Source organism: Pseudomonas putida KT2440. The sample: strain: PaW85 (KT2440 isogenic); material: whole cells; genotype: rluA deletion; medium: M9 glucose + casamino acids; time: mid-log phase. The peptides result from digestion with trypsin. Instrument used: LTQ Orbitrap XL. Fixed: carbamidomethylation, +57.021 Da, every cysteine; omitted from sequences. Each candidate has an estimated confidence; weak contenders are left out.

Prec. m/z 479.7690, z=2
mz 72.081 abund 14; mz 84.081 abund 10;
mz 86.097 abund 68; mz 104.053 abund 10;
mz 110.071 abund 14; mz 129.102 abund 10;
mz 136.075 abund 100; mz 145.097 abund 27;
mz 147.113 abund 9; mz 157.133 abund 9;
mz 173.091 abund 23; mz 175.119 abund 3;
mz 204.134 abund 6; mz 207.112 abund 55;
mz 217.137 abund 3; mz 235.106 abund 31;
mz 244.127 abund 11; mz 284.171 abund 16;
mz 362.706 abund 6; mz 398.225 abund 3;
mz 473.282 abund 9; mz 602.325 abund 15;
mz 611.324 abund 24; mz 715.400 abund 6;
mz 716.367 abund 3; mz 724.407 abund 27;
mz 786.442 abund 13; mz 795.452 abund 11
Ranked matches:
1. TAALELANR - confident, 99%
Modified residues: none
Bond coverage: 5 of 8
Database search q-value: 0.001
Source protein: Amidophosphoribosyltransferase (purF, Q88LD5)
Organism: Pseudomonas putida
Measured neutral mass: 957.523 Da
What each peak is:
- 86.097: imm L/I
- 145.097: a2
- 173.091: b2
- 175.119: y1
- 244.127: b3
- 473.282: y4
- 602.325: y5
- 715.400: y6
- 786.442: y7